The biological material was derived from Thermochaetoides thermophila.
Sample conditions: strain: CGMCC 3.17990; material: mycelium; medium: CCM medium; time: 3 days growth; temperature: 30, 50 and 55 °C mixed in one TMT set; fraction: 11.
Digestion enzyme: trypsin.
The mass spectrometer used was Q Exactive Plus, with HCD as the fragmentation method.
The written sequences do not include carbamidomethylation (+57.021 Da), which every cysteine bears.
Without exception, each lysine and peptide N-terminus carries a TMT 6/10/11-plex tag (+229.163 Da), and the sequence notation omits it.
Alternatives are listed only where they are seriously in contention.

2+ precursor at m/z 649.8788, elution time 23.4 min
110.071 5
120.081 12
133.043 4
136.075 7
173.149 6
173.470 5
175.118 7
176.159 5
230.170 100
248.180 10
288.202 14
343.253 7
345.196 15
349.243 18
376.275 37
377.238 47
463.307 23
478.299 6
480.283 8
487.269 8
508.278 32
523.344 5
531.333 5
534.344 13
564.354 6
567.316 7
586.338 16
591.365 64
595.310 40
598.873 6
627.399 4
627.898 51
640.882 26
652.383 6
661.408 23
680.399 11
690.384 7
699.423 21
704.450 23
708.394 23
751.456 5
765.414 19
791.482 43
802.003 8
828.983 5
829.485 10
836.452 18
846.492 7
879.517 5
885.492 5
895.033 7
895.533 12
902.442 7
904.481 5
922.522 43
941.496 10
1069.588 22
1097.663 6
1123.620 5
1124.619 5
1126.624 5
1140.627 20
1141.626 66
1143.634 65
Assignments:
y1	376.275
y2	463.307
y3	534.344
y4	591.365
y5	704.450
y6	791.482
y7	922.522
b1	377.238
b2	508.278
b3	595.310
b4	708.394
b5	765.414
b6	836.452
b4-H2O	690.384
a1	349.243
a2	480.283
a3	567.316
a4	680.399
immonium F	120.081
tag ion	230.170
Top candidate: FMSIGASK (0.99)
Molecular formula: C53[13C]8H101N11[15N]2O15S
Precursor mass error: -3.0 ppm
Backbone bonds with an ion: 7 of 7
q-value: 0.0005
Source protein: Homoaconitase, mitochondrial (CTHT_0069590, G0SHD0)
Protein's organism: Chaetomium thermophilum